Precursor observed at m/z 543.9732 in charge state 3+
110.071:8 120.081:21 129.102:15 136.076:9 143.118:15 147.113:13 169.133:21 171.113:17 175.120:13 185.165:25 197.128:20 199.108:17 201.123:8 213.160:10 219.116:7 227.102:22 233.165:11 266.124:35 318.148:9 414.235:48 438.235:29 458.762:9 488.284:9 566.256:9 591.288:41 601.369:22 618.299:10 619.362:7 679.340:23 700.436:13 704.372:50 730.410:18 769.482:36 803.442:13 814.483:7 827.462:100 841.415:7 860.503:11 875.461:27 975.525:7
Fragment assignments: 175.120 [y1 +R], 488.284 [y4 +EAI], 601.369 [y5 +I], 730.410 [y6 +E], 827.462 [y7 +P], 414.235 [y7 2+], 266.124 [b2 +HQ], 591.288 [b5 +PDI], 704.372 [b6 +I], 803.442 [b7 +V], 169.133 [int(VP-CO)], 185.165 [int(IV-CO)], 197.128 [int(VP)], 199.108 [int(PE-CO)], 213.160 [int(IV)], 227.102 [int(PE)], 110.071 [imm H]
Putative peptide: HQPDIIVPEIEAIR
Reliability: 90%
Molecular formula: C73H120N20O22
Calculated monoisotopic mass: 1628.8886 Da
Precursor error: +5.6 ppm
Intensity explained: 60%
Bonds covered: 8 of 13
Neutral mass: 1628.898 Da
Order not fixed by the main ion series: H1-Q2, P3-I5, E11-I13

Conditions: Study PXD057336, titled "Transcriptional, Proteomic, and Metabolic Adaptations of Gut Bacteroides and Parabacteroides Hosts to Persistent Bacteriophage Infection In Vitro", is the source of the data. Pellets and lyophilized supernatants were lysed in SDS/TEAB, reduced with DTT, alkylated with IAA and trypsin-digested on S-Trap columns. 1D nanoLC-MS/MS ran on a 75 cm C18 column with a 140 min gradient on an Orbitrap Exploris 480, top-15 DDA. Enzyme used for proteolysis: trypsin. Spectra were recorded on Orbitrap Exploris 480 using HCD fragmentation.